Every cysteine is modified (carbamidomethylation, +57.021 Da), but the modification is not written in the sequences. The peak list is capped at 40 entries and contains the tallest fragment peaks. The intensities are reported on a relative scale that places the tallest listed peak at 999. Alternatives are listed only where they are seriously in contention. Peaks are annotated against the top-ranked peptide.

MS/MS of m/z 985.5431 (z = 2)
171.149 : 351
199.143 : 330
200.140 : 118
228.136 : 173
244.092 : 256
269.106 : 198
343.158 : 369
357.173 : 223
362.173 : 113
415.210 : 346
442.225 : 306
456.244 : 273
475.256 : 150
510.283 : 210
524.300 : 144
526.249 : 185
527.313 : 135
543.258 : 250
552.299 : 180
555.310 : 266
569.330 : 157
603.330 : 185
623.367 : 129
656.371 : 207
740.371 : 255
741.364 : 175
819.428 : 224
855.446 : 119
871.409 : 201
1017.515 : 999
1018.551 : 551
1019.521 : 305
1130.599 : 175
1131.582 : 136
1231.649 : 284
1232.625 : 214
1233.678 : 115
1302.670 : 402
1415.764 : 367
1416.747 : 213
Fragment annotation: 171.149: a2 | 199.143: b2 | 244.092: int(EN) | 269.106: int(HM) | 343.158: int(VEN) | 357.173: int(ENL) | 415.210: y3 | 442.225: b4 | 456.244: int(VENL) | 526.249: y4-NH3 | 527.313: a5 | 555.310: b5 | 740.371: int(PTYLQH) | 1017.515: y8 | 1130.599: y9 | 1231.649: y10 | 1302.670: y11 | 1415.764: y12
Candidate peptides: {"VVENLLATLPTYLQHMK": "99%"}
Molecular formula: C90H148N22O25S; Calculated mass: 1969.0707 Da; Mass error: +0.5 ppm; Intensity explained: 57%; Bond coverage: 8 of 16; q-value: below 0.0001; Protein match: Septation ring formation regulator EzrA (ezrA, Q97RK0); Residues: 311-327; Residues the ladder does not order: E3-N4, P10-Q14, H15-K17

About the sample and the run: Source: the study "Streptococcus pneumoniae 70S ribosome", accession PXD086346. Sample: Streptococcus pneumoniae TIGR4. The study checks for ribosomal protein bL27 and its N-terminal processing in purified 70S ribosomes of Streptococcus pneumoniae. Ribosomes from wild-type TIGR4 are compared with those from a TIGR4 mutant lacking the Prp protease, one run each. Sample conditions: strain: TIGR4; material: purified 70S ribosome; genotype: wild type; extract: in-gel trypsin digest, three gel slices. The protein sample was treated with trypsin for digestion. Data acquired on Q Exactive HF.